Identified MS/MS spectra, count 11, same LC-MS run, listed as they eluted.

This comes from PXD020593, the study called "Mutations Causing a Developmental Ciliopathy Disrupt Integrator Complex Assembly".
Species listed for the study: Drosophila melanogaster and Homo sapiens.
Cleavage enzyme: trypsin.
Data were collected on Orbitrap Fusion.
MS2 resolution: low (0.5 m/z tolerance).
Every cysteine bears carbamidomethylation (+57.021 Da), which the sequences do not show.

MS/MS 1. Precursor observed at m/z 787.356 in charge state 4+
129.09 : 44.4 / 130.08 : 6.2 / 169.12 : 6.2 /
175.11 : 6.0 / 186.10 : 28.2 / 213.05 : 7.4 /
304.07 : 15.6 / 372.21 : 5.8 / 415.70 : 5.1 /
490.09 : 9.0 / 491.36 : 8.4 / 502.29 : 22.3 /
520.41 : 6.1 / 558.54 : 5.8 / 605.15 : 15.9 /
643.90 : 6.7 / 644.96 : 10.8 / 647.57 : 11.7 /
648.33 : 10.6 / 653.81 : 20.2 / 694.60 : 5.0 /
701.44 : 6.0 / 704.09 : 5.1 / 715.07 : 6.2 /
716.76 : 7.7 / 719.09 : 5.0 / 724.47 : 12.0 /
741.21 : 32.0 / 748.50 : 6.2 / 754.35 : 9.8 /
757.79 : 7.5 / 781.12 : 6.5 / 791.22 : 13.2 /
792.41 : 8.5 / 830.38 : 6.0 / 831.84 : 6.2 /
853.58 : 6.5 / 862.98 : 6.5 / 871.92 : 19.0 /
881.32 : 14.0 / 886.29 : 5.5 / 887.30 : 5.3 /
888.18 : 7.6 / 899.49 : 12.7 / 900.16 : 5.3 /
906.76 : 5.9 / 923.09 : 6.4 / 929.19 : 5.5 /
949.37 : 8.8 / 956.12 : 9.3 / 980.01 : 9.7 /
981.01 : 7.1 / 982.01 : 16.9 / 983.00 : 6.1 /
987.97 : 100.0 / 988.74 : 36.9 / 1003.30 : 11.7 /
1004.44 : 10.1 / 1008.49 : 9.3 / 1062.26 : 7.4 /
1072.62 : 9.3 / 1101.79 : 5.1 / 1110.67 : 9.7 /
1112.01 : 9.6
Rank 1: GKPPAHAGGGPPSQQQHHSASEPDWDADER
Certainty: very strong, 99%
Other candidates: none
Modified residues: none
Explained intensity: 42%
From protein: Fl(2)d-associated complex component (Flacc, Q9VWN4)
Residues: 561-590
Assignments:
m/z 175.11: y1
m/z 304.07: y2
m/z 490.09: y4
m/z 605.15: y5
m/z 791.22: y6
m/z 1003.30: y8
m/z 502.29: y8++
m/z 757.79: y13++
m/z 1110.67: y19++
m/z 987.97: y28+++
m/z 186.10: b2
m/z 830.38: b10
m/z 415.70: b10++
m/z 748.50: b16++
m/z 1072.62: b22++
m/z 888.18: y7-H2O
m/z 881.32: y15-H2O++
m/z 1112.01: b23-H2O++
m/z 899.49: y25+++ or a11
m/z 792.41: y6 13C

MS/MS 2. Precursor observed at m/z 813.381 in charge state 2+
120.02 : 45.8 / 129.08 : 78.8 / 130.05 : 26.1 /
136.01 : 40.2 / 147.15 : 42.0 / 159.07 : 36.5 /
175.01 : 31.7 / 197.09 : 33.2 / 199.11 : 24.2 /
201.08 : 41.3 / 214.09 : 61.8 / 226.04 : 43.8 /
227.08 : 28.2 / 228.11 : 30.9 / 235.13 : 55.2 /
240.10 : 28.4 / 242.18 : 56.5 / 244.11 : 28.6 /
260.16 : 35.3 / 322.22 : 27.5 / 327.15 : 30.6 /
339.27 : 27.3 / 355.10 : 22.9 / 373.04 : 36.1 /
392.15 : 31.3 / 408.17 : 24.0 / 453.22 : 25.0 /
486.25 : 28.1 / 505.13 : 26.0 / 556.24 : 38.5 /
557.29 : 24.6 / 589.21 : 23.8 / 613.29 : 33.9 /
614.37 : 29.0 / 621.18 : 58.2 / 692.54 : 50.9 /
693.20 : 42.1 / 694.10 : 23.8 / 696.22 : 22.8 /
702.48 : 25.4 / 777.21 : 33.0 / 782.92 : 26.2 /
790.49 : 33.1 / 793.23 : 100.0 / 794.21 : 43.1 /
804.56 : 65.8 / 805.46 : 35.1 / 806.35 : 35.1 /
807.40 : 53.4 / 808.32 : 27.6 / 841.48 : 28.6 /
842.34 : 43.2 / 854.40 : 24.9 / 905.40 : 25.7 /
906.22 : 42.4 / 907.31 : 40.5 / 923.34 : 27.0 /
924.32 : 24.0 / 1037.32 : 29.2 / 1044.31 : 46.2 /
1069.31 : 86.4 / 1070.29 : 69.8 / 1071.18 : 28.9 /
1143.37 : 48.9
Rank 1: LSVGSIYIGDGGDCGR
Certainty: strong, 90%
Other candidates: none
Modified residues: only the fixed ones
Explained intensity: 31%
Assignments:
m/z 175.01: y1
m/z 392.15: y3
m/z 621.18: y6
m/z 793.23: y8
m/z 906.22: y9
m/z 1069.31: y10
m/z 201.08: b2
m/z 557.29: b6
m/z 214.09: y2-H2O
m/z 339.27: b4-H2O
m/z 702.48: b7-H2O
m/z 804.56: prec-H2O++
m/z 136.01: imm Y
m/z 794.21: y8 13C
m/z 1070.29: y10 13C

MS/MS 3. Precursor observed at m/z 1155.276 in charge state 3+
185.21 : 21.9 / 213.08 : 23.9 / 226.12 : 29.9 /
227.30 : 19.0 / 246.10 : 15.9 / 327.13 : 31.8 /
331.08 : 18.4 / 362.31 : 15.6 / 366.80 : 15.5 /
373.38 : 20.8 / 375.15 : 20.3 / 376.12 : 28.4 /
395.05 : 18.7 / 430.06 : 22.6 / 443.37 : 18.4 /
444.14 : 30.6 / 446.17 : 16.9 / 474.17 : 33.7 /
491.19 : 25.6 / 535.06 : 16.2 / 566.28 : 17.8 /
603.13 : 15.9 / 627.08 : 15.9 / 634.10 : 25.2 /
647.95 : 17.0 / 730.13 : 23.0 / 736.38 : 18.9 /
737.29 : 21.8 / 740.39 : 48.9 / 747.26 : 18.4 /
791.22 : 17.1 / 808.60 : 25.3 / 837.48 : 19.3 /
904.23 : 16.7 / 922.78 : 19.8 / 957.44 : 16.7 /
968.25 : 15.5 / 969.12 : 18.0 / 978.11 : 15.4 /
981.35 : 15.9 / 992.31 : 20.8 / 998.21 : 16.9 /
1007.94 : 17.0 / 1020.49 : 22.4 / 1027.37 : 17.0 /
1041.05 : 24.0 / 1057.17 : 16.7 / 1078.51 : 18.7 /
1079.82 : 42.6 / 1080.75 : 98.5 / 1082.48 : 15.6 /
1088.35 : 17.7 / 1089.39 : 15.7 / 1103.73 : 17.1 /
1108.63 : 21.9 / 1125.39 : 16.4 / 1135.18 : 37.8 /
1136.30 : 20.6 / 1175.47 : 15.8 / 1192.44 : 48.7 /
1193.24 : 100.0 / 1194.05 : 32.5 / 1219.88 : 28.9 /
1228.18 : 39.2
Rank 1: VLNFCIYVAPQPQQLVILNGNQTLHQVNDK
Certainty: strong, 90%
Other candidates: none
Modified residues: only the fixed ones
Explained intensity: 25%
From protein: E3 ubiquitin-protein ligase RING1 (Sce, Q9VB08)
Residues: 389-418
Assignments:
m/z 376.12: y3
m/z 603.13: y5
m/z 740.39: y6
m/z 1082.48: y9
m/z 1079.82: y19++
m/z 1192.44: y21++
m/z 1228.18: y22++
m/z 213.08: b2
m/z 327.13: b3
m/z 474.17: b4
m/z 634.10: b5
m/z 747.26: b6
m/z 446.17: a4

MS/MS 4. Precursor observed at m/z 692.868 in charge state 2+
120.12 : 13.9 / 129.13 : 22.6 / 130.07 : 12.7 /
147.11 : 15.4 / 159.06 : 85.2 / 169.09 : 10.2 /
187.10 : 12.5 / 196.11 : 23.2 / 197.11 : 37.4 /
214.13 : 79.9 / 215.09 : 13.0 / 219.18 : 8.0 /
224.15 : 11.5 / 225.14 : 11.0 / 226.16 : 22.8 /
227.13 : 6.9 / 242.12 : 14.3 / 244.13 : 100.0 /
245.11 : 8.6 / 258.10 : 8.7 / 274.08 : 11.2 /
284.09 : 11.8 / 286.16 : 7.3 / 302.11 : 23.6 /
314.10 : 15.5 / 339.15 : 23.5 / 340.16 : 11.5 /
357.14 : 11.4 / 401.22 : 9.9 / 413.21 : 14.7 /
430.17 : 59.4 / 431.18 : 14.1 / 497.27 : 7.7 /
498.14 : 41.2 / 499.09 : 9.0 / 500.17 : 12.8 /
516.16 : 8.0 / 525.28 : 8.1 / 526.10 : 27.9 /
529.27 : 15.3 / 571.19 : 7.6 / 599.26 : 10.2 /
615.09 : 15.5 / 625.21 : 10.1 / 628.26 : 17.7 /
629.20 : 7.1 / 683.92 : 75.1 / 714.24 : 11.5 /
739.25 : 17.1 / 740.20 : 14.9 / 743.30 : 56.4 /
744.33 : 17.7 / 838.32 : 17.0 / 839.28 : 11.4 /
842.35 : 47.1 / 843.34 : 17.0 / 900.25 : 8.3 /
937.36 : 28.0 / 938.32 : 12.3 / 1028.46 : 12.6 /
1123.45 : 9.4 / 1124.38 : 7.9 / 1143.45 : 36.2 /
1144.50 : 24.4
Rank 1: QIDWVDVVWPK
Certainty: very strong, 99%
Other candidates: none
Modified residues: none
Explained intensity: 62%
Assignments:
m/z 147.11: y1
m/z 244.13: y2
m/z 430.17: y3
m/z 529.27: y4
m/z 628.26: y5
m/z 743.30: y6
m/z 842.35: y7
m/z 1028.46: y8
m/z 1143.45: y9
m/z 242.12: b2
m/z 357.14: b3
m/z 339.15: b3-H2O
m/z 526.10: b4-NH3
m/z 625.21: b5-NH3
m/z 739.25: b6-H2O
m/z 838.32: b7-H2O
m/z 937.36: b8-H2O
m/z 1123.45: b9-H2O
m/z 214.13: a2
m/z 683.92: prec-H2O++
m/z 159.06: imm W
m/z 431.18: y3 13C
m/z 629.20: y5 13C
m/z 744.33: y6 13C
m/z 843.34: y7 13C
m/z 1144.50: y9 13C

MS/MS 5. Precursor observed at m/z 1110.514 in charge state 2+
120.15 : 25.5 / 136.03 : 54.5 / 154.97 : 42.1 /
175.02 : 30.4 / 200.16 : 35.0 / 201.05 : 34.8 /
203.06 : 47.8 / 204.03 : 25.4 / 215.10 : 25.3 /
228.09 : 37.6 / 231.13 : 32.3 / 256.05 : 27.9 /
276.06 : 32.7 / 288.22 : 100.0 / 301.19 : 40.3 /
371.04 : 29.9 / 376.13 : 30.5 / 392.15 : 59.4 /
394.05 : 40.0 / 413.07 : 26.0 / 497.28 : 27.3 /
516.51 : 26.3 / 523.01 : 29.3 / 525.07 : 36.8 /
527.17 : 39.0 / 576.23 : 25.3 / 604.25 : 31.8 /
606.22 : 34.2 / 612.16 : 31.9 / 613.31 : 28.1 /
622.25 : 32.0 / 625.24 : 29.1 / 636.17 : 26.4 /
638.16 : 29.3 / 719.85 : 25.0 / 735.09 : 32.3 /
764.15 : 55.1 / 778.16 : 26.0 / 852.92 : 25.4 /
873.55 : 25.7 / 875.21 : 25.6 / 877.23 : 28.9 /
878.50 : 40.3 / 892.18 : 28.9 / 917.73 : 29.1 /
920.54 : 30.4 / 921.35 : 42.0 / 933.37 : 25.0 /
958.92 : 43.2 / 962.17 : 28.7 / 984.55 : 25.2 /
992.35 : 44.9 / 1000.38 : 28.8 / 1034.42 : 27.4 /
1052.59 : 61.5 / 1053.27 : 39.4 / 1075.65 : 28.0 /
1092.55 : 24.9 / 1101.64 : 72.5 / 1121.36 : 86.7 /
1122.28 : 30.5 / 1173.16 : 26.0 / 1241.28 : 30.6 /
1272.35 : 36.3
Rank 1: VMYLDYTNVEDITEMDIR
Certainty: very strong, 99%
Other candidates: none
Modified residues: none
Explained intensity: 33%
Assignments:
m/z 175.02: y1
m/z 288.22: y2
m/z 764.15: y6
m/z 877.23: y7
m/z 992.35: y8
m/z 1121.36: y9
m/z 231.13: b2
m/z 394.05: b3
m/z 622.25: b5
m/z 1000.38: b8
m/z 376.13: b3-H2O
m/z 604.25: b5-H2O
m/z 203.06: a2
m/z 1101.64: prec-H2O++
m/z 136.03: imm Y
m/z 1122.28: y9 13C

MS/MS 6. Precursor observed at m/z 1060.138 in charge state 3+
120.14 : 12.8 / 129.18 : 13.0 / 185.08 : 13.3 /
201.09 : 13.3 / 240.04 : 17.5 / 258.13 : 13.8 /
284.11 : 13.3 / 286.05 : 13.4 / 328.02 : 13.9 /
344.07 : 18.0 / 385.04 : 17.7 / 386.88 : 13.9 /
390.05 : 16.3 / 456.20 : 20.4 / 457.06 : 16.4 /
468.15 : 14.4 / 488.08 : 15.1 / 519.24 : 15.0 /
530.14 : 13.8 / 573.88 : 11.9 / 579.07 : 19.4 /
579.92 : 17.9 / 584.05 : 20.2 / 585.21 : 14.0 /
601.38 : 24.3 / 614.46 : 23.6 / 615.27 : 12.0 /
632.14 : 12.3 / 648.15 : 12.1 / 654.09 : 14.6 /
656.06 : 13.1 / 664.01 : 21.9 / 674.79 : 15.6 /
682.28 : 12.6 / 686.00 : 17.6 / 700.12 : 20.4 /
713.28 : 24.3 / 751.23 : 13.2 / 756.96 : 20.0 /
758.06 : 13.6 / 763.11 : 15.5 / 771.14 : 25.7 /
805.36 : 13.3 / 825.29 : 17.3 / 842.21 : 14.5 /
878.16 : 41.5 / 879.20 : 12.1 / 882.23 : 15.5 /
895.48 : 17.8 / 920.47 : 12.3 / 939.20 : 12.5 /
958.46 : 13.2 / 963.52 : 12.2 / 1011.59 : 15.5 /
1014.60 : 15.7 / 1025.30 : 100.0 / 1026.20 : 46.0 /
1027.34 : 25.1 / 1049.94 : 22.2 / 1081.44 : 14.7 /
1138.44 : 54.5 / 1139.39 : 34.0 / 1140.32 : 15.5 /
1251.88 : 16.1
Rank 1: AQQQQEEEDAAVDALDDALIFDDEEGGTR
Certainty: very strong, 99%
Other candidates: none
Modified residues: none
Explained intensity: 41%
Assignments:
m/z 390.05: y4
m/z 519.24: y5
m/z 648.15: y6
m/z 763.11: y7
m/z 878.16: y8
m/z 1025.30: y9
m/z 1138.44: y10
m/z 1011.59: y19++
m/z 328.02: b3
m/z 456.20: b4
m/z 584.05: b5
m/z 713.28: b6
m/z 842.21: b7
m/z 258.13: y2-H2O
m/z 825.29: b7-NH3
m/z 120.14: imm F
m/z 879.20: y8 13C
m/z 1026.20: y9 13C
m/z 1139.39: y10 13C

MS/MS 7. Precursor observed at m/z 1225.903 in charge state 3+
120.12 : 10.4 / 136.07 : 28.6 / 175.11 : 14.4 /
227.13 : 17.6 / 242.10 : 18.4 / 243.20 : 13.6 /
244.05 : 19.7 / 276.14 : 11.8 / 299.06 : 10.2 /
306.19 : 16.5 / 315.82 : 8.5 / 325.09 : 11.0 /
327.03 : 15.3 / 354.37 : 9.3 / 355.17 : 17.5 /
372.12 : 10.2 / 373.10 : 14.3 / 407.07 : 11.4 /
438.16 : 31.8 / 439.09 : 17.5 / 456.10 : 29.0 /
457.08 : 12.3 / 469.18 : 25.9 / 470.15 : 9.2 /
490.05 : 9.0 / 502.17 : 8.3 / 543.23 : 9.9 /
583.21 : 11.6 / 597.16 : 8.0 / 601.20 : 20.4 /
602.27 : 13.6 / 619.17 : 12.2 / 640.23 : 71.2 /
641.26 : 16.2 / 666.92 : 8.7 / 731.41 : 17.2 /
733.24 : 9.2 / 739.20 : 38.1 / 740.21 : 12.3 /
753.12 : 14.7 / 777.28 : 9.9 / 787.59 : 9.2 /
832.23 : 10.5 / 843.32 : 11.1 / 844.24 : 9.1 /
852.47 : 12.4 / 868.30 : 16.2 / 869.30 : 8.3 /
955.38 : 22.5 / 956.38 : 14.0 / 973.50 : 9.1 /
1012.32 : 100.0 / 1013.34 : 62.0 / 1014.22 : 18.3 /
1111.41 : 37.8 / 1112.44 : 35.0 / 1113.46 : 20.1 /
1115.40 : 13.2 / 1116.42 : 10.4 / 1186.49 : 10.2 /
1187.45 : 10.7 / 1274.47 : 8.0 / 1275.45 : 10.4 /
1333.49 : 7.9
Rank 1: [Acetyl]-ALQTYGDKPVAFQLEEGGEYYYVGSEVGNYMR
Certainty: very strong, 99%
Other candidates: none
Modified residues: acetylation on the N-terminus
Explained intensity: 64%
From protein: GH08712p (Snr1, Q24090)
Residues: 2-33
Assignments:
m/z 175.11: y1
m/z 306.19: y2
m/z 469.18: y3
m/z 583.21: y4
m/z 640.23: y5
m/z 739.20: y6
m/z 868.30: y7
m/z 955.38: y8
m/z 1012.32: y9
m/z 1111.41: y10
m/z 1274.47: y11
m/z 227.13: b2
m/z 355.17: b3
m/z 456.10: b4
m/z 619.17: b5
m/z 1115.40: b10
m/z 1186.49: b11
m/z 1333.49: b12
m/z 731.41: b13++
m/z 852.47: b15++
m/z 438.16: b4-H2O
m/z 601.20: b5-H2O
m/z 120.12: imm F
m/z 136.07: imm Y
m/z 457.08: b4 13C
m/z 470.15: y3 13C
m/z 641.26: y5 13C
m/z 740.21: y6 13C
m/z 869.30: y7 13C
m/z 956.38: y8 13C
m/z 1013.34: y9 13C
m/z 1116.42: b10 13C

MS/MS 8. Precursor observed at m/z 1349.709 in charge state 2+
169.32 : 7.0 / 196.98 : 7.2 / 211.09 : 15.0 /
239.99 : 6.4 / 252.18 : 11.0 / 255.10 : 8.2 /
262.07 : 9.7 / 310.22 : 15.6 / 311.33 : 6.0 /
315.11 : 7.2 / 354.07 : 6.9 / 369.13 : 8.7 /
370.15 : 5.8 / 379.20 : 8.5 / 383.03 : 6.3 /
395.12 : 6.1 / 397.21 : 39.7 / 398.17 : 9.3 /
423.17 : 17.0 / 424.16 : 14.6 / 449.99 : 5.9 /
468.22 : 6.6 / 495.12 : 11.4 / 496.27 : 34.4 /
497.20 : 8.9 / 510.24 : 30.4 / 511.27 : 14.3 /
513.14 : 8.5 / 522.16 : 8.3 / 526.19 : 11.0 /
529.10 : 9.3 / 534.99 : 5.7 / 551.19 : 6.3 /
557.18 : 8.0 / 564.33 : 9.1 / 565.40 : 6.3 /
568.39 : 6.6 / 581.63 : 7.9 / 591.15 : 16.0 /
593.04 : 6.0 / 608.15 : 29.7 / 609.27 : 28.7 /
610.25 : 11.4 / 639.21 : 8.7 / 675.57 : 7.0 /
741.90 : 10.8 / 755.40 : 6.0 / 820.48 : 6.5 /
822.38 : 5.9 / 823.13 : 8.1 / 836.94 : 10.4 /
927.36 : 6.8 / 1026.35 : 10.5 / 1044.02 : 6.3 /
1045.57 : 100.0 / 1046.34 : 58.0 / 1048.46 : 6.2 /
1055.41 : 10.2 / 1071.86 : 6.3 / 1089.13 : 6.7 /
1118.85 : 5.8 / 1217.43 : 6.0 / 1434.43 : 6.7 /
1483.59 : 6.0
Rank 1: VSPLVLPPGISGVPPFDASLNDSTYR
Certainty: strong, 90%
Other candidates: none
Modified residues: none
Explained intensity: 32%
From protein: LD30865p1 (spen-RB, M9WDZ2)
Residues: 574-599
Assignments:
m/z 526.19: y4
m/z 755.40: y6
m/z 1026.35: y9
m/z 741.90: y13++
m/z 1045.57: y20++
m/z 397.21: b4
m/z 496.27: b5
m/z 379.20: b4-H2O
m/z 369.13: a4
m/z 468.22: a5
m/z 398.17: b4 13C
m/z 497.20: b5 13C

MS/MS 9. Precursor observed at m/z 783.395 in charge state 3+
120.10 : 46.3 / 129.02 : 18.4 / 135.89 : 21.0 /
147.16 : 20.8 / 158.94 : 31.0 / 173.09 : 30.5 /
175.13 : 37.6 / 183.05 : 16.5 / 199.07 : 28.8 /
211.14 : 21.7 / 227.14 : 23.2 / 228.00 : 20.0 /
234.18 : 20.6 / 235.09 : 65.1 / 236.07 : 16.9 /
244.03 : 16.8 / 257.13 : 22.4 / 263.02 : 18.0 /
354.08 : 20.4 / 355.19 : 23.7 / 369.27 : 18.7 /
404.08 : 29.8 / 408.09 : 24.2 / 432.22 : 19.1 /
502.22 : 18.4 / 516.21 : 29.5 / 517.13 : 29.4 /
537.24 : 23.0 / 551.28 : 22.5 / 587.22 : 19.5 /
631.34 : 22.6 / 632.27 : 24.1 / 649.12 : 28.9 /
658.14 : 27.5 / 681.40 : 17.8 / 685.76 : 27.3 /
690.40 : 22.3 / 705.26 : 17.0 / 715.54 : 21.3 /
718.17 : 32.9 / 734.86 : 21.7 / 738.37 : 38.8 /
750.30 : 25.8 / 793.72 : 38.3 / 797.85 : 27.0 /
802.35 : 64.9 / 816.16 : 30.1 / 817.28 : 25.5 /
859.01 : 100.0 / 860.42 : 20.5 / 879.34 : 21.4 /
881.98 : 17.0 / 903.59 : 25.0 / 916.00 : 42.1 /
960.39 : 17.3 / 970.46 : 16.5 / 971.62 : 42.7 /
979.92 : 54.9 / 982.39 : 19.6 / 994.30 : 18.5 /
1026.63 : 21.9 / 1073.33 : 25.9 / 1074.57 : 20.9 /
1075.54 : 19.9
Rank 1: DFQQLLQCLENQISDVNKR
Certainty: very strong, 99%
Other candidates: none
Modified residues: only the fixed ones
Explained intensity: 38%
From protein: Structural maintenance of chromosomes protein 5 (SMC5, Q7YU66)
Residues: 763-781
Assignments:
m/z 175.13: y1
m/z 516.21: y4
m/z 631.34: y5
m/z 718.17: y6
m/z 1073.33: y9
m/z 537.24: y9++
m/z 658.14: y11++
m/z 738.37: y12++
m/z 802.35: y13++
m/z 859.01: y14++
m/z 979.92: y16++
m/z 263.02: b2
m/z 632.27: b5
m/z 816.16: b13++
m/z 750.30: b12-H2O++
m/z 235.09: a2
m/z 120.10: imm F

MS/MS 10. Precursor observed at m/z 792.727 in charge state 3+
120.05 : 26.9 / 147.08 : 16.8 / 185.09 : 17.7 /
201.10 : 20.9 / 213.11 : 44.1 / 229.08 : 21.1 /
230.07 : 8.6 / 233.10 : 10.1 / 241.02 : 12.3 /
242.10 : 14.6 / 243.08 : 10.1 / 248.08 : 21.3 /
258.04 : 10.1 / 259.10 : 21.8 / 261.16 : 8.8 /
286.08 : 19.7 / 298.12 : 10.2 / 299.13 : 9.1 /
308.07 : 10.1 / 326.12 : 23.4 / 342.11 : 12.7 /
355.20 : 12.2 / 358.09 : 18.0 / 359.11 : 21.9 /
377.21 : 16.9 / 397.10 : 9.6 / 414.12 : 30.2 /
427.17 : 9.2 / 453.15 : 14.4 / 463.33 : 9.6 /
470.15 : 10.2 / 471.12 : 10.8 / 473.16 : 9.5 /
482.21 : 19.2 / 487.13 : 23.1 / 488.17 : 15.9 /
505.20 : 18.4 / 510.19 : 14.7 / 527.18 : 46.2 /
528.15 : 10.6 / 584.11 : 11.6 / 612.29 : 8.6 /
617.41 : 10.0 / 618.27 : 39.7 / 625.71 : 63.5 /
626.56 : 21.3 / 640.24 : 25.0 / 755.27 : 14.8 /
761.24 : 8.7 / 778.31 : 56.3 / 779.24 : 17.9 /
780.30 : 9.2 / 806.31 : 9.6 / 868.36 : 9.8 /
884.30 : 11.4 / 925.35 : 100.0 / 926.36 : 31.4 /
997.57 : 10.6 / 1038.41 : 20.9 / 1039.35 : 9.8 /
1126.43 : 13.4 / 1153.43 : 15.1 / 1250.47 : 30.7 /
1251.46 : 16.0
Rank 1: DGLQLIDLEEPDIFCLQETK
Certainty: very strong, 99%
Other candidates: none
Modified residues: only the fixed ones
Explained intensity: 62%
From protein: Recombination repair protein 1 (Rrp1, P27864)
Residues: 444-463
Assignments:
m/z 147.08: y1
m/z 248.08: y2
m/z 377.21: y3
m/z 505.20: y4
m/z 618.27: y5
m/z 778.31: y6
m/z 925.35: y7
m/z 463.33: y7++
m/z 1038.41: y8
m/z 1153.43: y9
m/z 1250.47: y10
m/z 625.71: y10++
m/z 286.08: b3
m/z 414.12: b4
m/z 527.18: b5
m/z 640.24: b6
m/z 868.36: b8
m/z 997.57: b9
m/z 1126.43: b10
m/z 359.11: y3-H2O
m/z 761.24: y6-NH3
m/z 397.10: b4-NH3
m/z 510.19: b5-NH3
m/z 258.04: a3
m/z 612.29: b11++ or a6
m/z 755.27: b7 or y12++
m/z 120.05: imm F
m/z 528.15: b5 13C
m/z 779.24: y6 13C
m/z 926.36: y7 13C
m/z 1039.35: y8 13C
m/z 1251.46: y10 13C

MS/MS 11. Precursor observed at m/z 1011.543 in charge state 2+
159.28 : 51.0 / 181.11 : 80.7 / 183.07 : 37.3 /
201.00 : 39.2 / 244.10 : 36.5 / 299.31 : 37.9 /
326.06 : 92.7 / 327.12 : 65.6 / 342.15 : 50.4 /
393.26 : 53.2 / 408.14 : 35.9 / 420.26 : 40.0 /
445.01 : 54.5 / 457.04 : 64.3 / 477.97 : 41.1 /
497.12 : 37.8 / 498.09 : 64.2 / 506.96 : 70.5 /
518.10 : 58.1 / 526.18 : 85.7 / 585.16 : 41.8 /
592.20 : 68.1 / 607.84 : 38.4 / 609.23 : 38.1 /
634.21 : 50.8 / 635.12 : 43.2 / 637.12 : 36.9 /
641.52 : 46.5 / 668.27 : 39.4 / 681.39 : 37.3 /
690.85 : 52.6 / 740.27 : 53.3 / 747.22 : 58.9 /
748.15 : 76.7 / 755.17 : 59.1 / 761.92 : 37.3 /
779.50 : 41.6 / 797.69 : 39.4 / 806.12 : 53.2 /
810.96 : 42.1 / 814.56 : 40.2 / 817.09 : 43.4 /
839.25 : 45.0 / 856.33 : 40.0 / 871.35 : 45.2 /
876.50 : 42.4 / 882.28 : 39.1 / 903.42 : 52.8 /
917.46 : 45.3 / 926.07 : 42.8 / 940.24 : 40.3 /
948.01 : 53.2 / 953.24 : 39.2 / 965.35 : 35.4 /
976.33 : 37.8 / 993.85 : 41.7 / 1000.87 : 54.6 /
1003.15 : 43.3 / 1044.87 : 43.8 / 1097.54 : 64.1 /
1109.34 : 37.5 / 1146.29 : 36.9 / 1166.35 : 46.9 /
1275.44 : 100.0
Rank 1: MPLDYQPFLGLILTCLK
Certainty: strong, 90%
Other candidates: none
Modified residues: only the fixed ones
Explained intensity: 15%
From protein: Mediator of RNA polymerase II transcription subunit 12 (kto, Q9VW47)
Residues: 1623-1639
Assignments:
m/z 634.21: y5
m/z 747.22: y6
m/z 917.46: y8
m/z 342.15: b3
m/z 457.04: b4
m/z 748.15: b6
m/z 1275.44: b11
m/z 201.00: a2